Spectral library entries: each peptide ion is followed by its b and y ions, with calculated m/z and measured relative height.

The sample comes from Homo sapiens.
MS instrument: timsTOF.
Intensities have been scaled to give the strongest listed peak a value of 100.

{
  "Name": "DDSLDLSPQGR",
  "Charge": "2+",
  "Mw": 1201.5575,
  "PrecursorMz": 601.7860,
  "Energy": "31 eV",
  "Mz": [232.140,318.093,360.199,431.177,457.252,544.284,546.204,657.368,659.288,746.320,772.395,885.479,971.432,972.511,1087.538],
  "ab": [17,19,8,56,70,71,33,37,17,16,100,16,18,7,16],
  "label": ["y2","b3","y3","b4","y4","y5","b5","y6","b6","b7","y7","y8","b9","y9","y10"]
}

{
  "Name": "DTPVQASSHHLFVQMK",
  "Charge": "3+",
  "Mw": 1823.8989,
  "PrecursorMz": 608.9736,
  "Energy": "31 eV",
  "Mz": [278.153,314.135,406.212,451.749,505.280,520.279,541.262,607.311,642.830,652.349,706.859,756.393,765.433,774.384,786.363,804.919,902.492,923.422,1039.551,1173.565,1213.615,1284.652],
  "ab": [61,30,37,53,34,50,21,77,57,42,31,40,33,21,24,100,51,28,25,23,21,30],
  "label": ["y2","b3","y3","y7++","y4","y8++","b5","y10++","y11++","y5","y12++","y13++","y6","b14++","b8","y14++","y7","b9","y8","b11","y10","y11"]
}

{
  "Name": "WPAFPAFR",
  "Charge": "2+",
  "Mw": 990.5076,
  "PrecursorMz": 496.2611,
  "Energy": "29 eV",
  "Mz": [284.139,322.187,355.176,393.224,490.277,502.245,637.346,670.335,708.383,805.436],
  "ab": [85,36,38,89,100,31,33,45,84,55],
  "label": ["b2","y2","b3","y3","y4","b4","y5","b6","y6","y7"]
}

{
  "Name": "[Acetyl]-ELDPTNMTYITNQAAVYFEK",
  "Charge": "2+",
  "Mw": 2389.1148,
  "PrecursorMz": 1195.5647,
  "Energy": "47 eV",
  "Mz": [276.155,586.287,598.272,685.356,827.430,843.355,944.403,1107.466,1170.579,1283.663,1321.598],
  "ab": [92,74,96,74,56,94,66,63,33,96,100],
  "label": ["y2","y4","b5","y5","y7","b7","b8","b9","y10","y11","b11"]
}

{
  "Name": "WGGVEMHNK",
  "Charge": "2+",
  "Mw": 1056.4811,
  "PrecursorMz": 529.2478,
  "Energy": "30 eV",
  "Mz": [244.108,261.156,301.130,398.215,400.198,529.241,529.255,658.298,660.281,757.366,797.340,814.388,871.409,911.383],
  "ab": [19,11,28,21,5,14,38,31,12,21,7,43,100,9],
  "label": ["b2","y2","b3","y3","b4","b5","y4","y5","b6","y6","b7","y7","y8","b8"]
}

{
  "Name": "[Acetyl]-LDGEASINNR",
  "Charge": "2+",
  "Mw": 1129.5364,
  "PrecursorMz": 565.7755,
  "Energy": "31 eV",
  "Mz": [271.129,328.150,403.205,457.193,528.230,603.321,615.262,674.358,803.401,842.389,860.422,975.449],
  "ab": [29,39,85,45,44,76,32,57,30,41,100,62],
  "label": ["b2","b3","y3","b4","b5","y5","b6","y6","y7","b8","y8","y9"]
}

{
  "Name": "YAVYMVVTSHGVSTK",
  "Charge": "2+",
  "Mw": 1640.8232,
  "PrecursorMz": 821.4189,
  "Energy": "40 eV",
  "Mz": [235.108,248.160,334.176,335.193,434.261,491.282,497.239,628.280,628.341,715.373,727.348,816.421,826.417,915.489,927.464,1014.496,1014.558,1145.598,1307.645,1308.662,1407.730,1478.767],
  "ab": [17,52,49,19,20,19,54,19,24,21,28,40,18,75,14,20,100,16,26,18,17,33],
  "label": ["b2","y2","b3","y3","y4","y5","b4","b5","y6","y7","b6","y8","b7","y9","b8","b9","y10","y11","b12","y12","y13","y14"]
}

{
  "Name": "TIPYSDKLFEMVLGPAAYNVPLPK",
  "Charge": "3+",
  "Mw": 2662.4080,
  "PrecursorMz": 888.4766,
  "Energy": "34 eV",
  "Mz": [244.166,454.302,475.255,535.306,553.371,563.816,620.358,663.326,667.414,669.893,712.860,769.402,797.913,805.409,830.477,881.958,901.514,917.476,918.493,972.551,1065.562,1069.604,1105.564,1126.625,1194.604,1210.632,1225.145,1239.710,1325.645,1537.797,1594.819],
  "ab": [73,27,44,100,32,37,75,56,52,26,38,33,82,53,45,36,64,58,48,40,31,56,32,40,28,42,56,42,14,61,20],
  "label": ["y2","y4","b4","y10++","y5","y11++","y12++","b11++","y6","y13++","b12++","b13++","b14++","b7","y7","b16++","y8","b17++","b8","y9","b9","y10","b20++","y11","b10","b22++","y22++","y12","b11","b13","b14"]
}

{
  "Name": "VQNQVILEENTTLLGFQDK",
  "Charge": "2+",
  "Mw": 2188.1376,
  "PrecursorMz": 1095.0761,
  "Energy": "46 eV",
  "Mz": [390.198,569.304,594.288,682.388,707.372,795.472,924.515],
  "ab": [100,66,44,45,63,55,47],
  "label": ["y3","b5","y5","b6","y6","b7","b8"]
}

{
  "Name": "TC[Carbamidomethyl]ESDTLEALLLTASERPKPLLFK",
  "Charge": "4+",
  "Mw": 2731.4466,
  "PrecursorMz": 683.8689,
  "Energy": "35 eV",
  "Mz": [262.086,294.181,391.128,478.160,593.187,607.866,617.402,643.385,693.909,694.235,750.451,806.993,807.319,863.535,899.053,936.362,963.575,1007.399,1070.641,1120.483,1285.763,1386.810],
  "ab": [37,55,41,23,68,56,23,33,39,74,37,36,51,100,55,69,70,55,38,38,29,45],
  "label": ["b2","y2","b3","b4","b5","y10++","y5","y11++","y12++","b6","y13++","y14++","b7","y15++","y16++","b8","y17++","b9","y19++","b10","y11","y12"]
}